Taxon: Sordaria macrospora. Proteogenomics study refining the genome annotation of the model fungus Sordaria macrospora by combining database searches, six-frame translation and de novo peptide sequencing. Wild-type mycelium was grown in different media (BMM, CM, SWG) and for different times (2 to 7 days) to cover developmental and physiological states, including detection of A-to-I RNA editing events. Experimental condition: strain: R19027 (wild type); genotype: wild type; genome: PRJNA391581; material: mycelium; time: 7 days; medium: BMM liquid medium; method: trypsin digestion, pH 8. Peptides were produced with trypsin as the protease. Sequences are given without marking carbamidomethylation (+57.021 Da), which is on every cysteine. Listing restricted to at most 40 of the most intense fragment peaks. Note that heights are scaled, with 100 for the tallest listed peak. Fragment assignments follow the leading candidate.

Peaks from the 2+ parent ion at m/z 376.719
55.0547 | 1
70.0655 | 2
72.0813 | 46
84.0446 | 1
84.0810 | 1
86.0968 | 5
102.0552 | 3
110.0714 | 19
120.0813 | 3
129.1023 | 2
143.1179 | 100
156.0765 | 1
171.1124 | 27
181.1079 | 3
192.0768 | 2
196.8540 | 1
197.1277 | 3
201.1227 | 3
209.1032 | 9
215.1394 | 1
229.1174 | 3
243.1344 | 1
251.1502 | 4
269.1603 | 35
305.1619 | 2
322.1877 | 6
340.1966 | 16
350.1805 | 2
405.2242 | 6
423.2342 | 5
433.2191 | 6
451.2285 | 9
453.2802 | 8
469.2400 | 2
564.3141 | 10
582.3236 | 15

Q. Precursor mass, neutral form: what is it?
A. 751.423 Da, where the mass equals 2 times (m/z − 1.00728).

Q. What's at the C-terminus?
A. Leucine or isoleucine, i.e. L/I.

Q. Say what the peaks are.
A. 143.1179 = a2 | 72.0813 = V immonium | 269.1603 = y2 | 171.1124 = b2 | 110.0714 = H immonium | 340.1966 = y3 | 582.3236 = y5 | 564.3141 = y5-H2O | 451.2285 = internal ELAH | 209.1032 = internal AH | 453.2802 = y4 | 322.1877 = y3-H2O | 86.0968 = L/I immonium | 251.1502 = y2-H2O | 201.1227 = internal VE-CO | 229.1174 = internal VE | 181.1079 = internal AH-CO | 102.0552 = E immonium | 84.0446 = E-H2O immonium | 243.1344 = internal EL | 215.1394 = internal EL-CO

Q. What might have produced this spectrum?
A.
1. AVELAHL 95%

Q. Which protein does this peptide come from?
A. Uncharacterized protein (SMACR_05462, A0A8S8ZMA1), residues 170 to 176.